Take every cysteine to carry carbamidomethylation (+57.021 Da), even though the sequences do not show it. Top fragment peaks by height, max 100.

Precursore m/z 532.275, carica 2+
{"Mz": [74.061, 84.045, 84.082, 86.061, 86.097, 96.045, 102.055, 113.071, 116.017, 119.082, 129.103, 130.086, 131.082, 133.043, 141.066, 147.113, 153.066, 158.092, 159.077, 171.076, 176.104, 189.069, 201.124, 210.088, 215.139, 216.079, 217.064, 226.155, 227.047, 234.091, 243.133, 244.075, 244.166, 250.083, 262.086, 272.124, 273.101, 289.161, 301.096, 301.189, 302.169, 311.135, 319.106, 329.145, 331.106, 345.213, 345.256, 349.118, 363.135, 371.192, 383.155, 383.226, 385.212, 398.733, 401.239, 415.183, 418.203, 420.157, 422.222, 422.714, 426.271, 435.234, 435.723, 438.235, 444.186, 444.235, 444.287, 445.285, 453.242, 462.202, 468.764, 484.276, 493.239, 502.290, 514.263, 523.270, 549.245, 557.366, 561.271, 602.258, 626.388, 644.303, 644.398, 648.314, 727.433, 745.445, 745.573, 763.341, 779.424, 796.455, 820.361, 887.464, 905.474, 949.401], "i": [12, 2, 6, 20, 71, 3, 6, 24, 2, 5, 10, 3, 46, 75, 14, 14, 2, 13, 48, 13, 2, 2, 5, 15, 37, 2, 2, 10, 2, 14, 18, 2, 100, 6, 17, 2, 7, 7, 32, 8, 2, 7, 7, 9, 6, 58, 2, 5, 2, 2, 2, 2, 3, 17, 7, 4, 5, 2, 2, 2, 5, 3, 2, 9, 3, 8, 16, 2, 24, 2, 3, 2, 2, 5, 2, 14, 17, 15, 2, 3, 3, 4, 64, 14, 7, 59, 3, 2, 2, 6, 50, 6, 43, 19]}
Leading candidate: GTCTSIVTPK [0.99]
PTMs: only the fixed ones | Chemical formula: C44H78N12O16S | Theoretical neutral mass: 1062.5379 Da | Bond coverage: 7 of 9 | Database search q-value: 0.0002 | Observed mass: 1062.535 Da | Order not fixed by the main ion series: G1-T2, I6-V7
Matched peaks:
74.061: Imm-T
84.082: Imm-K-NH3
86.097: Imm-L/I
129.103: y1-H2O+
130.086: y1-NH3+
131.082: a2+
133.043: Imm-C(cam)
141.066: b2-H2O+
147.113: y1+
159.077: b2+
201.124: SI internal
226.155: y2-H2O+
234.091: TC-CO internal
244.075: TC-H2O internal
244.166: y2+
262.086: TC internal
301.096: b3-H2O+
302.169: TSI internal
319.106: b3+
331.106: CTS-H2O internal
345.213: y3+
349.118: CTS internal
363.135: TCT internal
401.239: TSIV internal
420.157: b4+
426.271: y4-H2O+
444.235: y8-H2O++
453.242: y8++
462.202: CTSI internal
523.270: p-H2O++
557.366: y5+
602.258: b6-H2O+
626.388: y6-H2O+
644.398: y6+
727.433: y7-H2O+
745.445: y7+
887.464: y8-H2O+
905.474: y8+

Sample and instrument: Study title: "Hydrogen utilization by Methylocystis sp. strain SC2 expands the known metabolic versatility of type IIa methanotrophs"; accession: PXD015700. The sample under study is from Methylocystis hydrogenophila. Recorded for this sample: strain: SC2; material: cells. Protease: trypsin. Instrument for these spectra: Q Exactive.